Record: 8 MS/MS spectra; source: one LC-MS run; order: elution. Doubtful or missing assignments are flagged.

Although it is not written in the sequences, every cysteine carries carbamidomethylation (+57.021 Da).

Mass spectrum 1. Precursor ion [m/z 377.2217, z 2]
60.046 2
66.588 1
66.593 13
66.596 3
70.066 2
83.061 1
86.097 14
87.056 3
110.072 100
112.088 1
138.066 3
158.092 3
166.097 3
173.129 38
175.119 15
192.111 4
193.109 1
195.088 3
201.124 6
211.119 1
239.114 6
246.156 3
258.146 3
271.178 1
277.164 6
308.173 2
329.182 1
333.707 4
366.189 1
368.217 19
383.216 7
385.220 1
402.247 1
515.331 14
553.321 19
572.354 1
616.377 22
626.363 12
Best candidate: SLGLHAR
ID confidence: 98%
Monoisotopic mass: 752.4293 Da | Mass error: -0.6 ppm | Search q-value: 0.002 | Organism: Myxococcus xanthus
Fragment ions: y(1) at 175.119 | y(2) at 246.156 | y(3) at 383.216 | y(5) at 553.321 | y(5)^2+ at 277.164 | y(6)^2+ at 333.707 | b(2) at 201.124 | b(3) at 258.146 | y(1)-NH3 at 158.092 | y(3)-NH3 at 366.189 | a(2) at 173.129 | precursor-H2O^2+ at 368.217 | internal GLH at 308.173 | immonium S at 60.046 | immonium L/I at 86.097 | immonium H at 110.072 | immonium R-NH3 at 112.088

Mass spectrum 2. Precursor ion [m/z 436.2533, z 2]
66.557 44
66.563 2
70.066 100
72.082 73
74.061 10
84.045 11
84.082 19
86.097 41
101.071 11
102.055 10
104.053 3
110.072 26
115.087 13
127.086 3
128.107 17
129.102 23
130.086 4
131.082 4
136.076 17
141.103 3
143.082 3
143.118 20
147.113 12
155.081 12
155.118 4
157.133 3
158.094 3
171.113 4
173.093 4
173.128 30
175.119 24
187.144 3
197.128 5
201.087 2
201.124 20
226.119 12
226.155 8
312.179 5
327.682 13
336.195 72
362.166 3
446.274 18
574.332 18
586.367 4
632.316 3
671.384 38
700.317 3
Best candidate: VTPQGTLR
ID confidence: 55%
Close rivals: another sequence or form, probability 45%
Fragment ions: y(1) at 175.119 | y(4) at 446.274 | y(5) at 574.332 | y(6) at 671.384 | y(6)^2+ at 336.195 | b(2) at 201.124 | y(1)-NH3 at 158.094 | y(6)-NH3^2+ at 327.682 | a(2) at 173.128 | internal PQ at 226.119 | immonium P at 70.066 | immonium V at 72.082 | immonium T at 74.061 | immonium Q-NH3 at 84.045 | immonium L/I at 86.097 | immonium Q at 101.071

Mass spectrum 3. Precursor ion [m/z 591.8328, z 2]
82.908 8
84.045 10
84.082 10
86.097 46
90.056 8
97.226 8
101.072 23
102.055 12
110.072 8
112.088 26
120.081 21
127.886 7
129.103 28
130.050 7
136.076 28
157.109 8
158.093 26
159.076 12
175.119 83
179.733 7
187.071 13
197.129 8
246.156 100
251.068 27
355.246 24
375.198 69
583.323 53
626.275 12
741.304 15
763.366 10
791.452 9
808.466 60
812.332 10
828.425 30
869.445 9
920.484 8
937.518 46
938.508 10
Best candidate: not identified

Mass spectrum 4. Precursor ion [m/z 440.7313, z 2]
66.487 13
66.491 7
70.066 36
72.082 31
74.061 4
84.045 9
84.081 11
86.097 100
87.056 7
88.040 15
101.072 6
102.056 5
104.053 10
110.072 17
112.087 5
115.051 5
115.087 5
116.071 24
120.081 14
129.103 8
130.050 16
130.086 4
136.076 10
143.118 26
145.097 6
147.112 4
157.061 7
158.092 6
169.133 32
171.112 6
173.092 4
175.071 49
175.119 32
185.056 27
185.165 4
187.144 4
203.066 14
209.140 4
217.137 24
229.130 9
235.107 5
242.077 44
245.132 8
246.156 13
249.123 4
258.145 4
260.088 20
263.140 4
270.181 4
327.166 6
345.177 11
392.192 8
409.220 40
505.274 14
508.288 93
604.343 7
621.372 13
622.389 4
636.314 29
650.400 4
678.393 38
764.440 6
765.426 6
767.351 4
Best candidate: DSGIVYAR
ID confidence: 99%
Monoisotopic mass: 879.4450 Da | Mass error: +3.4 ppm | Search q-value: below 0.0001 | Organism: Myxococcus xanthus
Fragment ions: y(1) at 175.119 | y(2) at 246.156 | y(3) at 409.220 | y(4) at 508.288 | y(5) at 621.372 | y(6) at 678.393 | y(7) at 765.426 | b(2) at 203.066 | b(3) at 260.088 | y(1)-NH3 at 158.092 | y(2)-NH3 at 229.130 | y(3)-NH3 at 392.192 | y(5)-NH3 at 604.343 | b(2)-H2O at 185.056 | b(3)-H2O at 242.077 | a(1) at 88.040 | a(2) at 175.071 | internal GI-CO at 143.118 | internal GI at 171.112 | internal YA at 235.107 | internal SGI at 258.145 | internal VY at 263.140 | internal GIV at 270.181 | immonium V at 72.082 | immonium L/I at 86.097 | immonium R-NH3 at 112.087 | immonium Y at 136.076

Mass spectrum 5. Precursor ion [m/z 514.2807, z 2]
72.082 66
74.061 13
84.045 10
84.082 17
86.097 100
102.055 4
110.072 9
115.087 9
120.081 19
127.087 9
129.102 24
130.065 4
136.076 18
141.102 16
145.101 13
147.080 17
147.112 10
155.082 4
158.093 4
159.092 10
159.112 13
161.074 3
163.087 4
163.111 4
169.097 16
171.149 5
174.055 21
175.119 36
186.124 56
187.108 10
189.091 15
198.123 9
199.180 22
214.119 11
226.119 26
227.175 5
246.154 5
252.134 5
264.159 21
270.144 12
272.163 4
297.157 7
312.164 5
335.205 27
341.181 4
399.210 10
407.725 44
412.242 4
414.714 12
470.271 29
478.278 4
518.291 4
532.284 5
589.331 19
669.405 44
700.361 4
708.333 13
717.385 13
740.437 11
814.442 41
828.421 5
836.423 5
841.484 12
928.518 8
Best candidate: NVPQALTER
ID confidence: 90%
Monoisotopic mass: 1026.5458 Da | Mass error: +1.0 ppm | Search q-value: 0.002 | Organism: Myxococcus xanthus
Fragment ions: y(1) at 175.119 | y(4) at 518.291 | y(5) at 589.331 | y(6) at 717.385 | y(7) at 814.442 | y(7)^2+ at 407.725 | b(2) at 214.119 | y(1)-NH3 at 158.093 | y(6)-NH3 at 700.361 | y(7)-NH3^2+ at 399.210 | a(2) at 186.124 | internal PQ-CO at 198.123 | internal PQ at 226.119 | internal PQA at 297.157 | immonium V at 72.082 | immonium T at 74.061 | immonium E-H2O at 84.045 | immonium L/I at 86.097 | immonium E at 102.055

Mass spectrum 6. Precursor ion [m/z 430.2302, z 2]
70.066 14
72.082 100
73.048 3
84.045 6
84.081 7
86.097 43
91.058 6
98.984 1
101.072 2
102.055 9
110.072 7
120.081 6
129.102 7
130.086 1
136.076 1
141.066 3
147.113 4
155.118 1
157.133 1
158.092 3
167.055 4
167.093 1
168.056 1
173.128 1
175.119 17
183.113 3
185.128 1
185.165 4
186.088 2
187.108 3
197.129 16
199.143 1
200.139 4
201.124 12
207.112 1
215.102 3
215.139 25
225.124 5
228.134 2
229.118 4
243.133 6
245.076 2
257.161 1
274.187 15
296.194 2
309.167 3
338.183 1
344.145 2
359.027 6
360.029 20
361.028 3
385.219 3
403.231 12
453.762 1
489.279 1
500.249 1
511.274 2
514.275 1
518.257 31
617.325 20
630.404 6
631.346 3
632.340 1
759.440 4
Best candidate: ELVDEVR
ID confidence: 85%
Close rivals: another sequence or form, probability 15%
Monoisotopic mass: 858.4447 Da | Mass error: +1.3 ppm | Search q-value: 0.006 | Organism: Myxococcus xanthus
Fragment ions: y(1) at 175.119 | y(2) at 274.187 | y(3) at 403.231 | y(4) at 518.257 | y(5) at 617.325 | y(5)^2+ at 309.167 | b(2) at 243.133 | y(1)-NH3 at 158.092 | y(2)-NH3 at 257.161 | y(3)-H2O at 385.219 | y(4)-H2O at 500.249 | b(2)-H2O at 225.124 | a(1) at 102.055 | a(2) at 215.139 | internal VD-CO at 187.108 | internal EV-CO at 201.124 | internal VD at 215.102 | internal EV at 229.118 | internal DE at 245.076 | internal VDE at 344.145 | immonium V at 72.082 | immonium E-H2O at 84.045 | immonium L/I at 86.097

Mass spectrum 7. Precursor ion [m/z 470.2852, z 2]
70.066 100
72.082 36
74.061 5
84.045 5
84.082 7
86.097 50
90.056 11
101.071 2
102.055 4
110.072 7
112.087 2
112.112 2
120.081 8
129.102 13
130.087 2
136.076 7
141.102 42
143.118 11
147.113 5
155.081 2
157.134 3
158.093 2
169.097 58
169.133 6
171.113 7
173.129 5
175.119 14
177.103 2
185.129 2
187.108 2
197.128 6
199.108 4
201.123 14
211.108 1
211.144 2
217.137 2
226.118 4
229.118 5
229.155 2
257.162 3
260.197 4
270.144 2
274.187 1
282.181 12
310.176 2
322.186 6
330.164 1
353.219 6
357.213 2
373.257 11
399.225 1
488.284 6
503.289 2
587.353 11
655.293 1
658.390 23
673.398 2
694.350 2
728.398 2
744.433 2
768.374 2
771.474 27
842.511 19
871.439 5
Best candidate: PALAVDVVR
ID confidence: 90%
Monoisotopic mass: 938.5549 Da | Mass error: +1.0 ppm
Fragment ions: y(1) at 175.119 | y(2) at 274.187 | y(3) at 373.257 | y(4) at 488.284 | y(5) at 587.353 | y(6) at 658.390 | y(7) at 771.474 | y(8) at 842.511 | b(2) at 169.097 | b(3) at 282.181 | b(4) at 353.219 | y(1)-NH3 at 158.093 | y(2)-NH3 at 257.162 | a(2) at 141.102 | internal AV-CO at 143.118 | internal AL-CO at 157.134 | internal AV at 171.113 | internal AL at 185.129 | internal LAVD at 399.225 | immonium P at 70.066 | immonium V at 72.082 | immonium L/I at 86.097 | immonium R-NH3 at 112.087

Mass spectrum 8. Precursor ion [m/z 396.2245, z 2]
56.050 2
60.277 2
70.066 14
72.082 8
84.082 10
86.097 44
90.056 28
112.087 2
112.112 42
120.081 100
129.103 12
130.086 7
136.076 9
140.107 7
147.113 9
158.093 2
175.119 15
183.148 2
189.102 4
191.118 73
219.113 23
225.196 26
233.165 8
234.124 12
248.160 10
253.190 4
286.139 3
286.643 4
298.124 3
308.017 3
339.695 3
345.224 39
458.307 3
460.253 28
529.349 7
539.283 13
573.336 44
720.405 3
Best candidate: AFLDGLR
ID confidence: 85%
Close rivals: AFLDVAR, probability 5%
Another sequence also explains some of the peaks.
Monoisotopic mass: 790.4337 Da | Mass error: +0.9 ppm
Fragment ions, assuming the first: y(1) at 175.119 | y(3) at 345.224 | y(4) at 460.253 | y(5) at 573.336 | y(6) at 720.405 | b(2) at 219.113 | y(1)-NH3 at 158.093 | a(2) at 191.118 | internal LDG at 286.139 | immonium L/I at 86.097 | immonium R-NH3 at 112.087 | immonium F at 120.081

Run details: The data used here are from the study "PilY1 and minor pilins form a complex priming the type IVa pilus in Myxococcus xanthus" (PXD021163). Organism of origin: Myxococcus xanthus DK 1622. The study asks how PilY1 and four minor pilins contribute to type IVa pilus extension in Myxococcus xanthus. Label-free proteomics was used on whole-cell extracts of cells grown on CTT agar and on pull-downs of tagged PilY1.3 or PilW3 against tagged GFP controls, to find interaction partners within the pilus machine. Experimental condition: strain: DK1622 derivative. Enzyme used for proteolysis: trypsin. The mass spectrometer used for acquisition was Q Exactive.